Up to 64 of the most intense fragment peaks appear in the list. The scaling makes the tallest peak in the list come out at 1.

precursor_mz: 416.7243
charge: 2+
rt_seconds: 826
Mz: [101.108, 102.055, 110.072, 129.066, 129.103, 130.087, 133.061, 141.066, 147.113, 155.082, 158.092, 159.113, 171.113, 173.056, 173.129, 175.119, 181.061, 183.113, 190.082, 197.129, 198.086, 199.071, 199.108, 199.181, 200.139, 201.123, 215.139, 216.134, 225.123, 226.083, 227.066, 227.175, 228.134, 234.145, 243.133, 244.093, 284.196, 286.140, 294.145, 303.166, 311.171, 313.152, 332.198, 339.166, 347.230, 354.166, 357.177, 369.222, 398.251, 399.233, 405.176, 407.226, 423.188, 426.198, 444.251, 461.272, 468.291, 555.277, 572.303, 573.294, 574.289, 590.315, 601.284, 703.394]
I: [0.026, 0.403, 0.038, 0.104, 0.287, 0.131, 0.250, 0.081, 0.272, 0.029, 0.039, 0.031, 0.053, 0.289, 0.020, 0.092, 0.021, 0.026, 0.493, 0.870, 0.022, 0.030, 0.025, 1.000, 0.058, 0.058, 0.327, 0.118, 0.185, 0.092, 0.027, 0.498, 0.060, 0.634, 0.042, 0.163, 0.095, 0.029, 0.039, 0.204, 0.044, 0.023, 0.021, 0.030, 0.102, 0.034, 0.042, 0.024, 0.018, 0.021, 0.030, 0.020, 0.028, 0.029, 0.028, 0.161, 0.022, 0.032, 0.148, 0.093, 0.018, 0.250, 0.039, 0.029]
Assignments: [(147.113, "y(1)"), (234.145, "y(2)"), (347.230, "y(3)"), (461.272, "y(4)"), (590.315, "y(5)"), (703.394, "y(6)"), (243.133, "b(2)"), (129.103, "y(1)-18"), (130.087, "y(1)-17"), (216.134, "y(2)-18"), (572.303, "y(5)-18"), (573.294, "y(5)-17"), (225.123, "b(2)-18"), (354.166, "b(3)-18"), (102.055, "a(1)"), (215.139, "a(2)"), (339.166, "int. LEN-18"), (357.177, "int. LEN"), (101.108, "imm K")]
Likeliest peptide: ELENISK, near certain, 99%
Theoretical neutral mass: 831.4338 Da | Mass error: +0.3 ppm | Matched intensity: 39% | Bond coverage: 6 of 6 | Precursor neutral mass: 831.434 Da | Order not shown by the fragments: none

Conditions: The protease here was trypsin. Instrument = Q Exactive HF; fragmentation = HCD.